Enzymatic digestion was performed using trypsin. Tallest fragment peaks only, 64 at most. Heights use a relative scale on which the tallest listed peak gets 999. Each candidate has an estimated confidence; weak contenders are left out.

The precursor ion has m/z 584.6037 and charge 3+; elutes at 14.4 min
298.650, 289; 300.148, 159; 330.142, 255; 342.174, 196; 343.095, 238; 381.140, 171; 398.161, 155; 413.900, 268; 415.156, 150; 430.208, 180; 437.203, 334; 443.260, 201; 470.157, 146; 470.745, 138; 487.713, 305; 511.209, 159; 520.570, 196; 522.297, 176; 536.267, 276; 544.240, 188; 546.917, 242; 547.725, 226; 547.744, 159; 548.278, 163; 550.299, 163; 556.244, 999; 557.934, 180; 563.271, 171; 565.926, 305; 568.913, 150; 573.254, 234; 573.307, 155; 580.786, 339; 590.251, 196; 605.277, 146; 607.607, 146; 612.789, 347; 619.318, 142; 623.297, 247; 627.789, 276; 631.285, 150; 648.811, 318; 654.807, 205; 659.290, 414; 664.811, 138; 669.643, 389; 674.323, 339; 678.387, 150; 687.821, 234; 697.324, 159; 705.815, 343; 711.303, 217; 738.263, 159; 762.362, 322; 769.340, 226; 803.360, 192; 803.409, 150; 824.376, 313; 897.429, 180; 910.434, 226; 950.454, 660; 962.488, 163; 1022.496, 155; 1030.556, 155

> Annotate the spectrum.
y9++ at 556.244; y5 at 659.290; y10++ at 612.789; y12++ at 705.815; y10-CH4SO++ at 580.786; y13++ at 762.362; y8++ at 487.713; y5++ at 330.142; b6-H2O at 623.297; y8-CH4SO at 910.434; b3 at 342.174; y7++ at 430.208; parent-CH4SO+++ at 563.271; b5-NH3 at 511.209; y9-NH3++ at 547.744

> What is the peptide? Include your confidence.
{"NNLDAIHDTVHEM[Oxidation]AR": "99%"}

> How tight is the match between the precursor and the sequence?
m/z (calc) = 584.6092; error = -9.4 ppm.

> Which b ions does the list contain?
b3.

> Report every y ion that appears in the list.
y5, y7, y8, y9, y10, y12 and y13.